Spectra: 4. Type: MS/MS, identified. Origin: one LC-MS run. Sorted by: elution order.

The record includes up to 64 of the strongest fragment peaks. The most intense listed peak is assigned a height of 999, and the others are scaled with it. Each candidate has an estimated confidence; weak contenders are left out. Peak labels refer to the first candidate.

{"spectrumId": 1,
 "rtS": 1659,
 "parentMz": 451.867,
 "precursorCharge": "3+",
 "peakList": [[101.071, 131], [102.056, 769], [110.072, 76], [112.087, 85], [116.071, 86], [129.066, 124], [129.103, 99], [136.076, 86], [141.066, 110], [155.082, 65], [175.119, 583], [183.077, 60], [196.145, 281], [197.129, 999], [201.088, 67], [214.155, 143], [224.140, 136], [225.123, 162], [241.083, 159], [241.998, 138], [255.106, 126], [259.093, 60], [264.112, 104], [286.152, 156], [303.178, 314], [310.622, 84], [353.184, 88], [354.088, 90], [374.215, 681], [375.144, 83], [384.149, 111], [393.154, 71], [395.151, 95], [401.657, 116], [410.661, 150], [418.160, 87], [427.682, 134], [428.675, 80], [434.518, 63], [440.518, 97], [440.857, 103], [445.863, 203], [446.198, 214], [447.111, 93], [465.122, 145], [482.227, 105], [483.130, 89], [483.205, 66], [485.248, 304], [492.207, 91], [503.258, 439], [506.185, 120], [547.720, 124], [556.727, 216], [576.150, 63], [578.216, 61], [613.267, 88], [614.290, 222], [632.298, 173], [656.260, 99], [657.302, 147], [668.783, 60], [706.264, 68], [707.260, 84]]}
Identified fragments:
ion	m/z
a1	101.071
imm. E	102.056
imm. R-NH3	112.087
y1	175.119
AE-H2O internal	183.077
AE internal	201.088
a2	214.155
b2-H2O	224.140
b2-NH3	225.123
EE-H2O internal	241.083
EE internal	259.093
y2-NH3	286.152
y2	303.178
b3-H2O	353.184
y3	374.215
precursor-H2O+++	445.863
precursor-NH3+++	446.198
y8-H2O++	483.205
y4-H2O	485.248
y8++	492.207
y4	503.258
y9-H2O++	547.720
y9++	556.727
y10++	613.267
y5-H2O	614.290
y5	632.298
Proposed sequence: QLEEAEEEAQR and a sodium ion in place of a proton (+21.982 Da), position not fixed by the fragments
Match confidence: 90%
Other possibilities: none in contention

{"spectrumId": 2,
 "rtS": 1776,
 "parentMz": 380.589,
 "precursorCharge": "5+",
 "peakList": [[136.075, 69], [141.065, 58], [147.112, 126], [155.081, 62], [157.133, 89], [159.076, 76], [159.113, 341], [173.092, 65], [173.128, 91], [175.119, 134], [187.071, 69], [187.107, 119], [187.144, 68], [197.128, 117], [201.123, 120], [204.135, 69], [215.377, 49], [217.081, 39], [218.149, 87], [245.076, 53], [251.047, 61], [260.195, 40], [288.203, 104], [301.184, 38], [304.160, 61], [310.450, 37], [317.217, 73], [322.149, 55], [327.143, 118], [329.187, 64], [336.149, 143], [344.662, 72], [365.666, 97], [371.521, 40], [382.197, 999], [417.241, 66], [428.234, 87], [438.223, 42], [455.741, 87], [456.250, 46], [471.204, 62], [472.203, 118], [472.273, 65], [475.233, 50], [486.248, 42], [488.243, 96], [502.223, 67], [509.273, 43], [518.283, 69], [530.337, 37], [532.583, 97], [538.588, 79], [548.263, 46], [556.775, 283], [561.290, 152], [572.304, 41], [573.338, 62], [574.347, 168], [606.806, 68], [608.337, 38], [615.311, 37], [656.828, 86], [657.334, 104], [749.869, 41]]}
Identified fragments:
ion	m/z
a2	159.113
y1	175.119
b2	187.107
y2	304.160
y8+++	371.521
y10+++	438.223
y7++	488.243
b14+++	532.583
y13+++	538.588
y8-NH3++	548.263
y8++	556.775
y4	561.290
y10++	656.828
y10++ iso1	657.334
y12++	749.869
Proposed sequence: VSVN(+0.98)GETVHREEEKER
Match confidence: 90%
Other possibilities: none in contention

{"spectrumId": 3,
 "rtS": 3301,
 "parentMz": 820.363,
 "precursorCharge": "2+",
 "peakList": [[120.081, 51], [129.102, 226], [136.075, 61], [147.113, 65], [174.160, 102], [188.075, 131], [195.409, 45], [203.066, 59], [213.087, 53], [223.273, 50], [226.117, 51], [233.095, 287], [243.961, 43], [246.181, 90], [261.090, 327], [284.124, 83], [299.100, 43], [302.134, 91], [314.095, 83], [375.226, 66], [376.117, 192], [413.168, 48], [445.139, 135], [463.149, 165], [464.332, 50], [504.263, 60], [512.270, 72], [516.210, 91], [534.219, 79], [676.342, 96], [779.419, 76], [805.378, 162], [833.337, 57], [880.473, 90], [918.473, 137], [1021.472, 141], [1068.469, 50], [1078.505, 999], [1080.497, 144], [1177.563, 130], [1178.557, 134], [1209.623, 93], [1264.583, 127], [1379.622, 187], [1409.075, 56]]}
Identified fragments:
ion	m/z
y1-H2O	129.102
y1	147.113
DS internal	203.066
a2	233.095
y2	246.181
b2	261.090
DSV-H2O internal	284.124
DSV internal	302.134
y3	375.226
b3	376.117
b4-H2O	445.139
b4	463.149
y4	504.263
y6	676.342
y7	805.378
y8	918.473
y9	1021.472
y10	1078.505
y11	1177.563
y11 iso1	1178.557
y13	1379.622
Proposed sequence: MEDSVGCLETAEEVK
Match confidence: 99%
Other possibilities: none in contention

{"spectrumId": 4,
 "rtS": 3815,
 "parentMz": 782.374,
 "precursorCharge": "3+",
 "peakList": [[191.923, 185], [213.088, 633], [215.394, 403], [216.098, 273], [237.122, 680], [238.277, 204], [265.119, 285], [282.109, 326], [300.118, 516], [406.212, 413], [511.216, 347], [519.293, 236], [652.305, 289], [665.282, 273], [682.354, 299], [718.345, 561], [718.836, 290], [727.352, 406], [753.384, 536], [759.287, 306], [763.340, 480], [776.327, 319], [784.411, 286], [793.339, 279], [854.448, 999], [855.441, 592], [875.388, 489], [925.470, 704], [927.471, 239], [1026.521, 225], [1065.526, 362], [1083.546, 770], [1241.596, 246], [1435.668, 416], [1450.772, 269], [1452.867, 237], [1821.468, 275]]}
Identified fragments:
ion	m/z
PD internal	213.088
NT internal	216.098
a2	237.122
b2	265.119
PDS internal	300.118
y4	406.212
y5	519.293
b6	665.282
y6	682.354
y15-H2O++	718.345
y15-NH3++	718.836
y15++	727.352
y7	753.384
b7-NH3	776.327
b7	793.339
y8	854.448
b8-NH3	875.388
y9	925.470
y10	1026.521
y11-H2O	1065.526
y11	1083.546
y13	1241.596
y15-H2O	1435.668
Proposed sequence: TYNTNAQVPDSAGTATAYLCGVK
Match confidence: 99%
Other possibilities: none in contention

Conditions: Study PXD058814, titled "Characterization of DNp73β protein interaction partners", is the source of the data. The sample analysed here came from Homo sapiens. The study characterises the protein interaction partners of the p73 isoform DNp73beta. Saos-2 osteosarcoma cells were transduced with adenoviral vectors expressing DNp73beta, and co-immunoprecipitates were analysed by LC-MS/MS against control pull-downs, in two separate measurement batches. Co-IP eluted from Sepharose beads in SDS/DTT; reduction, alkylation, SP3 bead clean-up and overnight trypsin digestion; peptides separated on Ultimate 3000 nanoLC and analysed by data-dependent acquisition on Q Exactive instruments. Recorded for this sample: strain: Saos-2; material: cells; extract: co-immunoprecipitate. Enzyme: trypsin. Spectra were acquired by HCD fragmentation; the instrument was Q Exactive HF.